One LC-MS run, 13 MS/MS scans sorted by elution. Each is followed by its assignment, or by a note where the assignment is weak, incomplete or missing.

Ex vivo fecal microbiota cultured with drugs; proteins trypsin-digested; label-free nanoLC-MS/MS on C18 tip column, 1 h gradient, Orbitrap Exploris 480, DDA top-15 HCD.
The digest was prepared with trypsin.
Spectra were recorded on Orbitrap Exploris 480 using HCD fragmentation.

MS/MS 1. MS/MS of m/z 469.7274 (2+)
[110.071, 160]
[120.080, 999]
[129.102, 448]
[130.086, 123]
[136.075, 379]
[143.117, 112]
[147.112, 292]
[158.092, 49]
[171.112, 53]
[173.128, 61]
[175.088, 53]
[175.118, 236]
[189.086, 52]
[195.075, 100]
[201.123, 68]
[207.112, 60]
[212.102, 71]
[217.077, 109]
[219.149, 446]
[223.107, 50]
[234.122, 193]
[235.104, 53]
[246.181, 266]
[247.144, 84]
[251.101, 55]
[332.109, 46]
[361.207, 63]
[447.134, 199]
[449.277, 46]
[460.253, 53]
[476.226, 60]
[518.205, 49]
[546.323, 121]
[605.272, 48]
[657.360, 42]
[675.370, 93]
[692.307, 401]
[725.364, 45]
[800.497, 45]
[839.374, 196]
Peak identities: 147.112 (y1 +K) | 246.181 (y2 +V) | 361.207 (y3 +D) | 605.272 (y5 +ED) | 692.307 (y6 +S) | 839.374 (y7 +F) | 247.144 (b2 +VF) | 129.102 (y1-H2O) | 130.086 (y1-NH3) | 219.149 (a2) | 332.109 (internal-SED) | 447.134 (internal-SEDD) | 120.080 (immonium F)
Top hit: VFSEDDVK (99%)
Share of listed intensity explained: 59%; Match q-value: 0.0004; Observed mass: 937.440 Da

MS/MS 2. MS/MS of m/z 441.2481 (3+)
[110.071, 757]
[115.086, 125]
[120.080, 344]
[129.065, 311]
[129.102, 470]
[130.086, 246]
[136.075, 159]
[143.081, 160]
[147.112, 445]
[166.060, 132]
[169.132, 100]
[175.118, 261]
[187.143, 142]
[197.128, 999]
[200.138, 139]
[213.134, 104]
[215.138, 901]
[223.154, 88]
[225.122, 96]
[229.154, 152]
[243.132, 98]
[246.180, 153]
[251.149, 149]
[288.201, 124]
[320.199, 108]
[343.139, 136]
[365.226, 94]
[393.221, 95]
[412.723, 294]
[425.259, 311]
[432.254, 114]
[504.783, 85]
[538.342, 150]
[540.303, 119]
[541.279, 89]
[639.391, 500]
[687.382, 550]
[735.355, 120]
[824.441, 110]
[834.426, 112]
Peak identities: 147.112 (y1 +K) | 246.180 (y2 +V) | 687.382 (y6) | 824.441 (y7 +H) | 412.723 (y7++) | 504.783 (y9++ +AI) | 540.303 (y10++ +A) | 243.132 (b2 +EI) | 129.102 (y1-H2O) | 130.086 (y1-NH3) | 229.154 (y2-NH3) | 225.122 (b2-H2O) | 215.138 (a2) | 115.086 (internal-AA-CO) | 143.081 (internal-AA) | 223.154 (internal-IH-CO) | 251.149 (internal-IH) | 343.139 (internal-PNM) | 393.221 (internal-AAIH) | 541.279 (internal-PNMVV) | 110.071 (immonium H)
Top hit: EIAAIHPNMVVK (99%)
Share of listed intensity explained: 55%; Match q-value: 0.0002; Observed mass: 1320.722 Da

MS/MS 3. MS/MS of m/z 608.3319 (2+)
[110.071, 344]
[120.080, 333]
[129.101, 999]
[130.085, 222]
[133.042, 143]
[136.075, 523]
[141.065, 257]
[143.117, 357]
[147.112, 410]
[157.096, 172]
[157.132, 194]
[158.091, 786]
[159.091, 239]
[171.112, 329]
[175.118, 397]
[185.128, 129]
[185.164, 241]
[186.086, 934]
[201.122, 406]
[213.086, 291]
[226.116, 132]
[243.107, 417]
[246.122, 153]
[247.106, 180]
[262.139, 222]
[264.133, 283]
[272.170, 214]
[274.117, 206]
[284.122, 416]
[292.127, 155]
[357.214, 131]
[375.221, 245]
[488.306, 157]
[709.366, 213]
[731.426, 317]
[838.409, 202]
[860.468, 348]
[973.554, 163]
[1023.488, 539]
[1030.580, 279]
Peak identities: 147.112 (y1 +K) | 262.139 (y2 +D) | 375.221 (y3 +I) | 488.306 (y4 +I) | 731.426 (y7 +GSV) | 860.468 (y8 +E) | 973.554 (y9 +L) | 1030.580 (y10 +G) | 186.086 (b2 +NA) | 243.107 (b3 +G) | 129.101 (y1-H2O) | 130.085 (y1-NH3) | 357.214 (y3-H2O) | 158.091 (a2)
Top hit: NAGLEGSVIIDK (99%)
Share of listed intensity explained: 44%; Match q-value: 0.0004; Observed mass: 1214.649 Da

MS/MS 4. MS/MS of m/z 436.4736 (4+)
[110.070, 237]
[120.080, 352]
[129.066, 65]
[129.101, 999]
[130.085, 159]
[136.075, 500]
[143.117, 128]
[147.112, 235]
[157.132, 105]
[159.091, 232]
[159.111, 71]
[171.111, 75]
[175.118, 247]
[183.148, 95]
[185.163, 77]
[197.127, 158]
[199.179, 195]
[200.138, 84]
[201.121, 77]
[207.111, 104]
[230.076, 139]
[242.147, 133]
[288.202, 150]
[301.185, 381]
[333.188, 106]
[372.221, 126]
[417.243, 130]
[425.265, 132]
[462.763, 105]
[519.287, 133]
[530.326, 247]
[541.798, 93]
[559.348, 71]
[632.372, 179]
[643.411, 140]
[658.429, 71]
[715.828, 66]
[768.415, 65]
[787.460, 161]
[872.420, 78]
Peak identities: 147.112 (y1 +K) | 333.188 (y2 +W) | 872.420 (y6) | 715.828 (y11++) | 129.101 (y1-H2O) | 130.085 (y1-NH3) | 157.132 (a2) | 120.080 (immonium F) | 136.075 (immonium Y) | 159.091 (immonium W)
Top hit: LAKDDAEKYQTFWK (90%)
Share of listed intensity explained: 41%; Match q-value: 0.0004; Observed mass: 1741.865 Da

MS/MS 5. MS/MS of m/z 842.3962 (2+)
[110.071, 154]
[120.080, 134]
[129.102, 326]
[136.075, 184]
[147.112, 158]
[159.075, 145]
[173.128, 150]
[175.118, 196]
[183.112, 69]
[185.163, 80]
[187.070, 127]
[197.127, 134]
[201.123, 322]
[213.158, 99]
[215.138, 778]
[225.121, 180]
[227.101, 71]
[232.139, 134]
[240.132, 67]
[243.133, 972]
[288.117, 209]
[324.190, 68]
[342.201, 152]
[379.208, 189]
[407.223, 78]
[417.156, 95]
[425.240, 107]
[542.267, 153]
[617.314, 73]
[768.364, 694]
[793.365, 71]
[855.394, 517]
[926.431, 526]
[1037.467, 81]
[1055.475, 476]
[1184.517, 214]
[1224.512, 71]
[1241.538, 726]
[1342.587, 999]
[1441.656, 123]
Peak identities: 175.118 (y1 +R) | 232.139 (y2 +G) | 379.208 (y3 +F) | 542.267 (y4 +Y) | 768.364 (y6 +PE) | 855.394 (y7 +S) | 926.431 (y8 +A) | 1055.475 (y9 +E) | 1184.517 (y10 +E) | 1241.538 (y11 +G) | 1342.587 (y12 +T) | 1441.656 (y13 +V) | 243.133 (b2 +EL) | 342.201 (b3 +V) | 1037.467 (y9-H2O) | 1224.512 (y11-NH3) | 225.121 (b2-H2O) | 324.190 (b3-H2O) | 425.240 (b4-H2O) | 215.138 (a2) | 159.075 (internal-TG) | 173.128 (internal-VT-CO) | 183.112 (internal-VT-H2O) | 185.163 (internal-LV-CO) | 187.070 (internal-GE) | 201.123 (internal-VT) | 213.158 (internal-LV) | 227.101 (internal-PE) | 288.117 (internal-TGE) | 120.080 (immonium F) | 136.075 (immonium Y)
Top hit: ELVTGEEASPEYFGR (99%)
Share of listed intensity explained: 89%; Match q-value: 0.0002; Observed mass: 1682.778 Da

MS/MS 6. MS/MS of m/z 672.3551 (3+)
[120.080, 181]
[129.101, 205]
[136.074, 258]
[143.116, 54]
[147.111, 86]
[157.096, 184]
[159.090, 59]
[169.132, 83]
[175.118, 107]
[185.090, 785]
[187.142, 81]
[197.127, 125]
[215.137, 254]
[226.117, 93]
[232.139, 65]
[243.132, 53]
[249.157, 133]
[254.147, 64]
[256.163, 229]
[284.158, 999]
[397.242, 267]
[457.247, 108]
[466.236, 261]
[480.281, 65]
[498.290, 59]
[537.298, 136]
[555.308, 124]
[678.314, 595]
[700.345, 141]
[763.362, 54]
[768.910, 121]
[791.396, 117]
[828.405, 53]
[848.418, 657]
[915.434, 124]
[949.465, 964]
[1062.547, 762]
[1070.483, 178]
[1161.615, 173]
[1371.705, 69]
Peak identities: 175.118 (y1 +R) | 457.247 (y4 +GPQ) | 700.345 (y6 +GW) | 828.405 (y7 +Q) | 915.434 (y8 +S) | 1371.705 (y12) | 243.132 (b2 +EI) | 215.137 (a2) | 120.080 (immonium F) | 159.090 (immonium W)
Top hit: EIATTKPVFISQGWGPQR (90%)
Share of listed intensity explained: 13%; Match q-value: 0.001; Observed mass: 2014.043 Da

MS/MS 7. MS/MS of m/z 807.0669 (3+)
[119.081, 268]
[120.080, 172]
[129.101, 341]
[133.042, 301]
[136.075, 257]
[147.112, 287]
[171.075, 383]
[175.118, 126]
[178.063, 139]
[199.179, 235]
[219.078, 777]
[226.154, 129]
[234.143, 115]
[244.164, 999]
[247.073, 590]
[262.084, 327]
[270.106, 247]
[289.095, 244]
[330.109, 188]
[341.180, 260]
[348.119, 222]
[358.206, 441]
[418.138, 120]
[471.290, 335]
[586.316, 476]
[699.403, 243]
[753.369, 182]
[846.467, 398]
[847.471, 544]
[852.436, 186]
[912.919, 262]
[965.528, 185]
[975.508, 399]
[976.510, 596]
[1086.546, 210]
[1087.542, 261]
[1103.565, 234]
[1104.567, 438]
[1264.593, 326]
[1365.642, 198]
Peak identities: 147.112 (y1 +K) | 234.143 (y2 +S) | 753.369 (y13++) | 912.919 (y16++ +GFD) | 129.101 (y1-H2O) | 199.179 (a2) | 120.080 (immonium F)
Top hit: LLGPDVGFDSINDRPM(ox)AEELSK (60%)
Observed mass: 2418.179 Da
Apparently also in the isolation window: DMTC(cam)QEFIDLNPK/2 at m/z 805.86, with 244.164 (y2) | 247.073 (b2) | 358.206 (y3) | 471.290 (y4) | 586.316 (y5) | 699.403 (y6) | 846.467 (y7) | 975.508 (y8)

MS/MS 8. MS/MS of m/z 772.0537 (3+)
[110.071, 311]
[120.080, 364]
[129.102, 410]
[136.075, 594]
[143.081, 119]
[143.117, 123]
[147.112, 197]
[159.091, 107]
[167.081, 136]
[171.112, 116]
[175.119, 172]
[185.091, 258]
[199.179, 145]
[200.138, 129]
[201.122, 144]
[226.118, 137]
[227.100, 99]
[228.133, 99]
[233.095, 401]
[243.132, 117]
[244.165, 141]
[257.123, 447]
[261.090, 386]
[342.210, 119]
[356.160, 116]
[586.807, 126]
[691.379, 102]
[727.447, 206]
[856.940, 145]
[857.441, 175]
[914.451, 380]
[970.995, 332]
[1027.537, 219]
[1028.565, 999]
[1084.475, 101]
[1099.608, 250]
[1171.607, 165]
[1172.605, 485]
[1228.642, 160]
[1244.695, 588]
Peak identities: 175.119 (y1 +R) | 727.447 (y6) | 1244.695 (y10) | 691.379 (y11++ +H) | 856.940 (y14++ +AME) | 914.451 (y15++ +D) | 970.995 (y16++ +L) | 1027.537 (y17++ +L) | 261.090 (b2 +EM) | 356.160 (b3-H2O) | 233.095 (a2) | 226.118 (internal-PQ) | 227.100 (internal-PE) | 110.071 (immonium H) | 136.075 (immonium Y) | 857.441 (y14++ isotope)
Top hit: EMLLDAMEHPEKYPQLTIR (90%)
Share of listed intensity explained: 44%; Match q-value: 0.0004; Observed mass: 2313.139 Da

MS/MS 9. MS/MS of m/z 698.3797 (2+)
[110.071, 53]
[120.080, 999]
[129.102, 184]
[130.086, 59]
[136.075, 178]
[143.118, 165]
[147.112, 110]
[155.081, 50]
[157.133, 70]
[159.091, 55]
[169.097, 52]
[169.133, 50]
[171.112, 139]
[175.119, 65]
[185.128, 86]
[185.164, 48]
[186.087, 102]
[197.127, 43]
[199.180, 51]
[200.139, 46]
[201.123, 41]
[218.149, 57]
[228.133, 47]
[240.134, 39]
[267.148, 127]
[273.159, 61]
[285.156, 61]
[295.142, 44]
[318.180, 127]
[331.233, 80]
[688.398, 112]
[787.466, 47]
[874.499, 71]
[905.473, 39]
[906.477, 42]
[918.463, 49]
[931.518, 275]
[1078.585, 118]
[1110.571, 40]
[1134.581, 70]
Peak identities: 147.112 (y1 +K) | 218.149 (y2 +A) | 331.233 (y3 +L) | 688.398 (y7) | 787.466 (y8 +V) | 874.499 (y9 +S) | 931.518 (y10 +G) | 1078.585 (y11 +F) | 171.112 (b2 +GL) | 318.180 (b3 +F) | 129.102 (y1-H2O) | 130.086 (y1-NH3) | 200.139 (y2-H2O) | 201.123 (y2-NH3) | 143.118 (a2) | 157.133 (internal-LA-CO) | 185.128 (internal-LA) | 267.148 (internal-FF-CO) | 295.142 (internal-FF) | 120.080 (immonium F)
Top hit: GLFFGSVSNGVLAK (90%)
Share of listed intensity explained: 71%; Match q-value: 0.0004; Observed mass: 1394.745 Da

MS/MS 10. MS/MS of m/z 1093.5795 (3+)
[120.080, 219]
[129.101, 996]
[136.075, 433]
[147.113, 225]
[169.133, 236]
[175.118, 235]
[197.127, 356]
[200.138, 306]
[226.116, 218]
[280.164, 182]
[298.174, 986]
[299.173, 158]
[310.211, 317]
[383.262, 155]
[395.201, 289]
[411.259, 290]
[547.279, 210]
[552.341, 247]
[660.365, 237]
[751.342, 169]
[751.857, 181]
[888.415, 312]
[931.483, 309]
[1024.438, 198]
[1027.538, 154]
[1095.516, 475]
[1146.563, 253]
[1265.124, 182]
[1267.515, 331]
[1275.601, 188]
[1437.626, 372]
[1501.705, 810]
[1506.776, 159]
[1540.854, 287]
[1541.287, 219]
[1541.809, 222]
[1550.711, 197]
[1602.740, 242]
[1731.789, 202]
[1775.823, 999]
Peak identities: 175.118 (y1 +R) | 547.279 (y5) | 660.365 (y6 +I) | 931.483 (y9 +GDV) | 1146.563 (y11 +NT) | 1275.601 (y12 +E) | 1501.705 (y14 +PE) | 751.342 (y14++) | 1602.740 (y15 +T) | 1731.789 (y16 +E) | 200.138 (b2 +AK) | 280.164 (b3-NH3) | 310.211 (internal-PVL)
Top hit: AKPVLLEPIMKVEVETPEENTGDVIGDLSR (90%)
Share of listed intensity explained: 29%; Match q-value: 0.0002; Observed mass: 3277.717 Da

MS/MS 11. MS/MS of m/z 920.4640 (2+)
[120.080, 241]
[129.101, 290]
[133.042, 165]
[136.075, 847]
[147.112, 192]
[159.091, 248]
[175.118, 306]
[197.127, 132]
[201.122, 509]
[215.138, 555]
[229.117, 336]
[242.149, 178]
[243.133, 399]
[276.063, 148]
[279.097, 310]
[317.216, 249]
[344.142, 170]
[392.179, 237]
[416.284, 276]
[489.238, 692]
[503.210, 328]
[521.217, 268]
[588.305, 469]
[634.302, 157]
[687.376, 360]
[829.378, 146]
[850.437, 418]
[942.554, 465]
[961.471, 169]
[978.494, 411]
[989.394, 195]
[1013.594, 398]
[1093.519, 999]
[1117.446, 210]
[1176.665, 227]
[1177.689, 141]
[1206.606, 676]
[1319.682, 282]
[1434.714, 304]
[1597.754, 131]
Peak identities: 175.118 (y1 +R) | 489.238 (y4 +GQE) | 588.305 (y5 +V) | 687.376 (y6 +V) | 850.437 (y7 +Y) | 978.494 (y8 +Q) | 1093.519 (y9 +D) | 1206.606 (y10 +L) | 1319.682 (y11 +L) | 1434.714 (y12 +D) | 1597.754 (y13 +Y) | 243.133 (b2 +EL) | 521.217 (b4 +YD) | 634.302 (b5 +L) | 961.471 (y8-NH3) | 503.210 (b4-H2O) | 215.138 (a2) | 279.097 (internal-YD) | 392.179 (internal-LYD) | 136.075 (immonium Y)
Top hit: ELYDLLDQYVVGQER (99%)
Share of listed intensity explained: 63%; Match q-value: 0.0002; Observed mass: 1838.913 Da
Apparently also in the isolation window: DIDC(cam)C(cam)YAGDIAAVVGLK/2 at m/z 920.43, with 147.112 (y1) | 229.117 (b2) | 317.216 (y3) | 344.142 (b3) | 416.284 (y4) | 942.554 (y10) | 1013.594 (y11)

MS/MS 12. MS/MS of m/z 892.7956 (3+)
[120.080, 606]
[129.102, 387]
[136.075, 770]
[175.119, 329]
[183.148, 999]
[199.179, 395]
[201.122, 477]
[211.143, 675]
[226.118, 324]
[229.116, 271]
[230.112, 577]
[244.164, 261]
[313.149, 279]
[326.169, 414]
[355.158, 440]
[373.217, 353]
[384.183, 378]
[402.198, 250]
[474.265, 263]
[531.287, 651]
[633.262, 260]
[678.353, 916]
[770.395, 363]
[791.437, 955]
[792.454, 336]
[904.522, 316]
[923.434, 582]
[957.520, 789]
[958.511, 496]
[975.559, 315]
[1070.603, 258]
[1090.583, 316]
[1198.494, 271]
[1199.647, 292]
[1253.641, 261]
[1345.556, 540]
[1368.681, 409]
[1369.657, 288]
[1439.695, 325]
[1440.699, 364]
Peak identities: 175.119 (y1 +R) | 373.217 (y3 +PT) | 474.265 (y4 +T) | 531.287 (y5 +G) | 678.353 (y6 +F) | 791.437 (y7 +I) | 904.522 (y8 +I) | 975.559 (y9 +A) | 1090.583 (y10 +D) | 1253.641 (y11 +Y) | 1368.681 (y12 +D) | 1439.695 (y13 +A) | 230.112 (b2 +TQ) | 402.198 (b4 +TA) | 770.395 (b8) | 313.149 (b3-H2O) | 384.183 (b4-H2O) | 226.118 (internal-PQ) | 355.158 (internal-PQE) | 120.080 (immonium F) | 136.075 (immonium Y) | 1440.699 (y13 isotope)
Top hit: TQTAPVATPQELADYDAIIFGTPTR (90%)
Share of listed intensity explained: 55%; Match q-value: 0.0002; Observed mass: 2675.365 Da

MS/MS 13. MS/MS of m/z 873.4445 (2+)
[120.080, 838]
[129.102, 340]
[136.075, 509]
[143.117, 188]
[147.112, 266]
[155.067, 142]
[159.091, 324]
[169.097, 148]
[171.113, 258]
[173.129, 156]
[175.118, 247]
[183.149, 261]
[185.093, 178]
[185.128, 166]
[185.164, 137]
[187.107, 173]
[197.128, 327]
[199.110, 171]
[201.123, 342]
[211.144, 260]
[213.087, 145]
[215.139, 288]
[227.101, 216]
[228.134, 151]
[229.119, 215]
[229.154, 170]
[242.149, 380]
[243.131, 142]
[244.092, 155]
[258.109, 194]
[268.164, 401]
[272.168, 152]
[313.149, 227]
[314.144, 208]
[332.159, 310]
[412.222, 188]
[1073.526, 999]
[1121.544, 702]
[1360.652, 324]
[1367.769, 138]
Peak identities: 175.118 (y1 +R) | 1073.526 (y9) | 229.119 (b2 +VE) | 201.123 (a2) | 332.159 (internal-PSF) | 120.080 (immonium F)
Top hit: VEPSFIPDVVDEMLR (60%)
Observed mass: 1744.874 Da